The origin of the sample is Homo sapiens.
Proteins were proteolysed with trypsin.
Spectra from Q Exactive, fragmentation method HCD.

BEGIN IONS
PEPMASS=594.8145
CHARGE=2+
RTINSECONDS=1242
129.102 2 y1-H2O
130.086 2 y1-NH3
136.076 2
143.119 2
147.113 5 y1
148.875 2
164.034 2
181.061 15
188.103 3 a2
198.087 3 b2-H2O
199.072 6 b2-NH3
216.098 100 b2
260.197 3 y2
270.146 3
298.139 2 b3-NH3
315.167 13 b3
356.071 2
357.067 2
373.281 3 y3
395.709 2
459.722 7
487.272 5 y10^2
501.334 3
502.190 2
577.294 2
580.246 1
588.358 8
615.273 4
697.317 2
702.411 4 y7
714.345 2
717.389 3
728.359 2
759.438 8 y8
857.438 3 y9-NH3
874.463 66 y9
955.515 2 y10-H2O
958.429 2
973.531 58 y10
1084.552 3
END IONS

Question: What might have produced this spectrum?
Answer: SQVN[+0.9840]GNSGALIK
Certainty: 0.99

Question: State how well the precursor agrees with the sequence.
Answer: The theoretical m/z is 594.8146, which gives an error of -0.1 ppm.

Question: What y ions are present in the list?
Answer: y1, y2, y3, y7, y8, y9 and y10.

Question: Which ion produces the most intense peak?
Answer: The ion observed at m/z 216.098 is b2. It represents the first 2 residues (SQ), charge 1+.

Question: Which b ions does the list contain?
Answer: b2 and b3.